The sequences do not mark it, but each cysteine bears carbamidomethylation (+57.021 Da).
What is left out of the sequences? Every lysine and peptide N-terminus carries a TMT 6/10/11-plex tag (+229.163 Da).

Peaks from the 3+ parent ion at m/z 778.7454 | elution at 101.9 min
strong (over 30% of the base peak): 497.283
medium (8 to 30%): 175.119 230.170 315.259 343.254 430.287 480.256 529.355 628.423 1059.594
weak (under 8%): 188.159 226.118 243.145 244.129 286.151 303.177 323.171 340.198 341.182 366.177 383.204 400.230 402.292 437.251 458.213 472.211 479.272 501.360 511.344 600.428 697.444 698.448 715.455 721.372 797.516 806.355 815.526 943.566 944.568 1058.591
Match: EEGCTHIIVTTACGSLK
Est. probability: 60%
Competing matches: none
Precursor neutral mass: 2333.214 Da
What each peak is: 230.170 whole tag; 472.211 b6(2+); 806.355 b5
Apparently also in the isolation window: LSVVSVEDPPQR, charge 2, m/z 777.94; its peaks: 175.119 y1; 303.177 y2; 400.230 y3; 430.287 b2; 497.283 y4; 529.355 b3; 628.423 b4; 715.455 b5; 943.566 b7; 1058.591 b8

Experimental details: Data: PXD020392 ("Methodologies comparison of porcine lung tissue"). Sample source (organism): Sus scrofa domesticus. Conditions of this sample: material: lung tissue; tmt mix: control and hydrogen sulfide inhalation lung samples; fraction: fraction 4. Peptides were generated by digestion with trypsin. Spectra were recorded on Orbitrap Fusion Lumos using HCD fragmentation.